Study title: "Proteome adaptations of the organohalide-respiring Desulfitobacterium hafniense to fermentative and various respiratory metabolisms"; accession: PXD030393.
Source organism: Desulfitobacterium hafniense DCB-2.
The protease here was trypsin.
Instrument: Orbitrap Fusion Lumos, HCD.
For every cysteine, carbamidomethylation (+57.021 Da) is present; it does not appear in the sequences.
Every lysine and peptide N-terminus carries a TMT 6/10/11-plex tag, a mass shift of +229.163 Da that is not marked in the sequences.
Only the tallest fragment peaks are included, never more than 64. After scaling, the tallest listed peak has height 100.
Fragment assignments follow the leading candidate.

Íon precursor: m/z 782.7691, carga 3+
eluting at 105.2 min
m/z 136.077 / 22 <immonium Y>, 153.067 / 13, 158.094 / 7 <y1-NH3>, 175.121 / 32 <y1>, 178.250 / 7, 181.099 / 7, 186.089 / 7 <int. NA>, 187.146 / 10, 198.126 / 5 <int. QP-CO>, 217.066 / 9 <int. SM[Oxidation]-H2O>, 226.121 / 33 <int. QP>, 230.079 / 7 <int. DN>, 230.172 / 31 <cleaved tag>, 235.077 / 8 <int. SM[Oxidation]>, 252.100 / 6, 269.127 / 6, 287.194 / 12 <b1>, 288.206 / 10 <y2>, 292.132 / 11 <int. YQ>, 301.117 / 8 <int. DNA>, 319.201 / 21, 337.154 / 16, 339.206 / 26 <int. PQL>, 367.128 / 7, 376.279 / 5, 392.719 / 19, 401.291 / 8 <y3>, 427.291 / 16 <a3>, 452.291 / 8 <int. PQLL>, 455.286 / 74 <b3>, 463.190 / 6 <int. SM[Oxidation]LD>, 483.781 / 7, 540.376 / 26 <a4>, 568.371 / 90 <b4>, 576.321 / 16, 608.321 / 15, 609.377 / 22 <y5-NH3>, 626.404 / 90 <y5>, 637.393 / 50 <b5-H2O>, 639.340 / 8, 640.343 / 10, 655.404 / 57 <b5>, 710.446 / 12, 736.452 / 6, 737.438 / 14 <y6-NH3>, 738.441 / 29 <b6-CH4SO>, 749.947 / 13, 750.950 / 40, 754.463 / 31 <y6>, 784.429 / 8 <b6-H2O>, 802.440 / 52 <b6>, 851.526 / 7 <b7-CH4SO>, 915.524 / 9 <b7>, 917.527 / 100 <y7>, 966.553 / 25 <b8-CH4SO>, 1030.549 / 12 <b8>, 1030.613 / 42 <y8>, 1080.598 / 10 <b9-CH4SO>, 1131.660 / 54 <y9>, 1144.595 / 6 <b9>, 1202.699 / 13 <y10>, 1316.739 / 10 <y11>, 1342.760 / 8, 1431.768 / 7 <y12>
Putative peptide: GPALSM[Oxidation]LDNATLYQPQLLR (very strong)
Mods: oxidation on M6
Theoretical neutral mass: 2345.2616 Da
Precursor error: +10.2 ppm
Bond coverage: 16 of 18
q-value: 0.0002
Protein match: Peptidase M42 family protein (Dhaf_2767, B8FX72)
Protein's organism: Desulfitobacterium hafniense
Residues whose order the peaks leave open: P2-A3, P15-Q16